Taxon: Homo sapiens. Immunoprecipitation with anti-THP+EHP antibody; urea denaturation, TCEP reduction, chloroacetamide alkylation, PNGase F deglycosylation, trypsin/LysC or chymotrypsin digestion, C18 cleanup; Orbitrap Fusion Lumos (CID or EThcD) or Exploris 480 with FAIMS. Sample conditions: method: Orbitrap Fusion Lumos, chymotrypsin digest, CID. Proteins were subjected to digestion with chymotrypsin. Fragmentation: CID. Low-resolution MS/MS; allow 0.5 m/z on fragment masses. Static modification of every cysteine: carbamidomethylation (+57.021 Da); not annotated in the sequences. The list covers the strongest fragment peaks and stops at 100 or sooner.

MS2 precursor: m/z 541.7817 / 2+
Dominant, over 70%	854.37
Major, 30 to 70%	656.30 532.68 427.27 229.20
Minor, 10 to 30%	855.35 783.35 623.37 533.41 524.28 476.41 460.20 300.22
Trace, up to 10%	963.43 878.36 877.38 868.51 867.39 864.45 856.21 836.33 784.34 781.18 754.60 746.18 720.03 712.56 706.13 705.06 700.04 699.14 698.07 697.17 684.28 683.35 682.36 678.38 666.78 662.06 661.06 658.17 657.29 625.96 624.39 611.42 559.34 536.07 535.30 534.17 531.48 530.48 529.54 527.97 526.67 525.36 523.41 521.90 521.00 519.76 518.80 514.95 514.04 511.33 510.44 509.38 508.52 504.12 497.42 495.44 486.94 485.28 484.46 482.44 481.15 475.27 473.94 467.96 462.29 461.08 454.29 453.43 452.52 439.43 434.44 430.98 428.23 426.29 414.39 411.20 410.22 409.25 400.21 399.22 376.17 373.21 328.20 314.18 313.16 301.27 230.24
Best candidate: SPELPVCAPI, 0.99
Modified residues: only the fixed ones; Molecular formula: C48H79N11O15S; Theoretical neutral mass: 1081.5478 Da; Error: +1.0 ppm; Explained intensity: 64%; Species: Homo sapiens; Measured neutral mass: 1081.549 Da; Cleavage: one end was not made by the enzyme
Fragment assignments:
229.20 y2
300.22 y3
314.18 b3
399.22 a4
409.25 b4-H2O
427.27 b4
428.23 b4 isotope
460.20 y4
461.08 y4 isotope
524.28 b5
525.36 b5 isotope
532.68 precursor-H2O^2
623.37 b6
624.39 b6 isotope
656.30 y6
657.29 y6 isotope
783.35 b7
784.34 b7 isotope
836.33 b8-H2O
854.37 b8
855.35 b8 isotope